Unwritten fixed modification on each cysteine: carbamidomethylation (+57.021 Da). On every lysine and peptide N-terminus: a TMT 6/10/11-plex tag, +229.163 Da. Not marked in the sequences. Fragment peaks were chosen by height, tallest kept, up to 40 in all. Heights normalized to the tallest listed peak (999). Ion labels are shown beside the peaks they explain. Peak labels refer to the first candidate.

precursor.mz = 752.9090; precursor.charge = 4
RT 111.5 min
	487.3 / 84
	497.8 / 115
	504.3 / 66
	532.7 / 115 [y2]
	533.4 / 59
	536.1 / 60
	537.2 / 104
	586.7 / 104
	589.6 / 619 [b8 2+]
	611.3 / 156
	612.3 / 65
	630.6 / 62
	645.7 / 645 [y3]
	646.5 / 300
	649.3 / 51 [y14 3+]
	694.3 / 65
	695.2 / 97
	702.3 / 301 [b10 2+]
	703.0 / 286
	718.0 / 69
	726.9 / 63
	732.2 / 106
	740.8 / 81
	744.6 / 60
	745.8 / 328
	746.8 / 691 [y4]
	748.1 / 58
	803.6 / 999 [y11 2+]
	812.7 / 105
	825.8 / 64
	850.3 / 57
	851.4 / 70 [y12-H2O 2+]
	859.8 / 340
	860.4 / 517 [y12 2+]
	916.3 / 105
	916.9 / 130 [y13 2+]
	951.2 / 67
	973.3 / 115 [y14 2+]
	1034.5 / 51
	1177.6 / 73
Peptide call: ATEYPCLLILDPQNEFETLRK
Estimated confidence: confident, 99%
PTMs: only the fixed ones; Molecular formula: C130[13C]8H220N30[15N]2O40S; Monoisotopic mass: 3007.6094 Da; Mass error: -0.8 ppm; Explained intensity: 57%; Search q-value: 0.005; Source protein: TBC1 domain family member 13 (Tbc1d13, Q8R3D1); Measured neutral mass: 3007.607 Da

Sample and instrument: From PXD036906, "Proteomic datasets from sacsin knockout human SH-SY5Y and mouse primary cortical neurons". Derived from Mus musculus. Cleaved with trypsin. Note that fragmentation was by CID. Low-resolution MS/MS; allow 0.5 m/z on fragment masses.